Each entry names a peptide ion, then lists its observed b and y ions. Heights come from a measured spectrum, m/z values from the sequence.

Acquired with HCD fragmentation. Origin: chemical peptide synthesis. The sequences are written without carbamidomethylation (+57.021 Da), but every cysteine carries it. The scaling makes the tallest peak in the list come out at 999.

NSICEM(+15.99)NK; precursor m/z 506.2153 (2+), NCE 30
147.113 174 y1
202.082 278 b2
261.156 35 y2
315.166 156 b3
349.136 101 y5 2+
405.678 28 y6 2+
408.191 116 y3
537.234 187 y4
697.264 999 y5
810.348 338 y6
897.380 83 y7

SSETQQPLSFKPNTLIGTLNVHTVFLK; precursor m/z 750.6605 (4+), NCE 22
147.113 34 y1
175.071 124 b2
304.114 79 b3
405.162 113 b4
479.279 19 y8 2+
533.220 108 b5
589.677 35 y16 3+
614.856 30 y11 2+
632.375 55 y17 3+
661.279 217 b6
671.398 42 y12 2+
710.409 136 y19 3+
780.454 999 y21 3+
823.141 218 y22 3+
865.827 151 y23 3+
871.416 41 b8
884.012 74 y16 2+
899.509 321 y24 3+
942.523 173 y25 3+
957.552 28 y8
1170.178 29 y21 2+

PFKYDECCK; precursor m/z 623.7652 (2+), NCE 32
147.113 81 y1
245.128 319 b2
307.143 233 y2
373.223 100 b3
390.682 5 b6 2+
467.174 226 y3
470.697 7 b7 2+
501.705 330 y7 2+
536.287 88 b4
550.712 5 b8 2+
575.239 245 y8 2+
596.217 280 y4
651.314 59 b5
711.244 366 y5
780.356 30 b6
874.307 999 y6
940.387 32 b7
1002.402 650 y7
1100.418 19 b8
1149.470 281 y8

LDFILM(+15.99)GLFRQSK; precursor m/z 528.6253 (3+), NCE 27
147.113 33 y1
229.118 340 b2
234.145 17 y2
362.203 11 y3
376.187 125 b3
418.243 20 y7 2+
489.271 25 b4
491.761 115 y8 2+
518.305 28 y4
548.303 645 y9 2+
604.845 349 y10 2+
665.373 48 y5
675.866 12 b11 2+
678.379 999 y11 2+
735.892 675 y12 2+
835.478 85 y7
982.514 39 y8
1095.598 32 y9

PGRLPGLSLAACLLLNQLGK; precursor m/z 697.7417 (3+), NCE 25
147.113 279 y1
204.134 478 y2
446.274 533 b9 2+
481.793 988 b10 2+
517.311 512 b11 2+
559.320 930 y5
597.327 586 b12 2+
653.869 907 b13 2+
672.404 999 y6
710.411 997 b14 2+
785.488 839 y7
898.572 524 y8
944.545 309 b18 2+
1058.603 368 y9
1129.640 410 y10
1200.677 239 y11